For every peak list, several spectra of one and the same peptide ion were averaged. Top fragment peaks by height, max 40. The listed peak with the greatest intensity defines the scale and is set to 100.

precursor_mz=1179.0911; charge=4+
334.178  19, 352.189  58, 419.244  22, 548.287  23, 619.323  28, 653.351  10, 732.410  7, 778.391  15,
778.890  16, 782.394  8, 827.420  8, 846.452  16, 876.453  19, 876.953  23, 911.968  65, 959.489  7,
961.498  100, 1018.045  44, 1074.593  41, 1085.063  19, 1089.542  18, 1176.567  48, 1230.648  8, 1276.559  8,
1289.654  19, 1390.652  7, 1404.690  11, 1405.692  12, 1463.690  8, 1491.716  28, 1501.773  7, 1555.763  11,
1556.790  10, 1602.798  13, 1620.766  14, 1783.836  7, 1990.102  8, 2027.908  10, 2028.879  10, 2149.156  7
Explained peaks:
419.244,y3
548.287,y4
619.323,y5
653.351,internal PDVILD
732.410,y6
778.391,b15²⁺
778.890,b15²⁺ isotope
876.453,b17²⁺
876.953,b17²⁺ isotope
911.968,b18²⁺
959.489,b9
961.498,b19²⁺
1018.045,b20²⁺
1074.593,b21²⁺
1289.654,b36³⁺
1555.763,b15
1556.790,b15 isotope
2028.879,y17
Suggested sequence: LGHAVLC[Carbamidomethyl]AHPVVGDEPVAVILPDVILDEYESDLSQDN[Deamidated]LAEMIR
Confidence in the match: more likely than not, 80%
Runners-up: LGHAVLC[Carbamidomethyl]AHPVVGDEPVAVILPDVILDEYESDLSQ[Deamidated]DNLAEMIR, less likely, 5%
The peaks do not settle the modification site.
Protein: UTP--glucose-1-phosphate uridylyltransferase (galU, P0AEP3) | Position in protein: 115-157 | Species: Escherichia coli

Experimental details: Sample origin: Escherichia coli. MS2 fragmentation method: HCD.